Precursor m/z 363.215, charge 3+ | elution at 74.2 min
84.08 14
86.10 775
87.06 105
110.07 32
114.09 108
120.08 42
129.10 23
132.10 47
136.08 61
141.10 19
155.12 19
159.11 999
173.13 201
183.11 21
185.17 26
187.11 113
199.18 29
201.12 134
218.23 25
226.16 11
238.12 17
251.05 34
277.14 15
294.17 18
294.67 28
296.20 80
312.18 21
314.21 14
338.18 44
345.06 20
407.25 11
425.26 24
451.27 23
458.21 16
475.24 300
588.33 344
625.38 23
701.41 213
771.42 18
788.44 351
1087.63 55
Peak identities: y2 +RY = 338.18; y3 +H = 475.24; y3 2+ = 238.12; y4 +L = 588.33; y4 2+ = 294.67; y5 +L = 701.41; y6 +S = 788.44; y7 2+ +L = 451.27; b2 +SV = 187.11; y3-NH3 = 458.21; y6-NH3 = 771.42; a2 = 159.11; parent = 1087.63; internal LS-CO = 173.13; internal LS-H2O = 183.11; internal LS = 201.12; internal HR = 294.17; internal LSL-H2O = 296.20; internal LSL = 314.21; internal LHR = 407.25; imm L/I = 86.10; imm H = 110.07; imm Y = 136.08
Candidate: SVLSLLHRY
Confidence in the match: 0.99
Modifications: none | Chemical formula: C50H82N14O13 | Theoretical neutral mass: 1086.6186 Da | Intensity explained: 86% | Bond coverage: 6 of 8 | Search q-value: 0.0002 | Organism: Homo sapiens | Neutral mass: 1086.623 Da

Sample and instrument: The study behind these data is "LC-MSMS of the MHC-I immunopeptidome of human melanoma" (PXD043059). Sample: Homo sapiens. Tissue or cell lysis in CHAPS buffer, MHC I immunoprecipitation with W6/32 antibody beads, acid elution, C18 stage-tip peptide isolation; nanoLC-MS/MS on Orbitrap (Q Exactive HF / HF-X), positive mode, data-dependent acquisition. Sample details: extract: MHC class I immunoprecipitated peptides. These are peptides measured without any protease digest.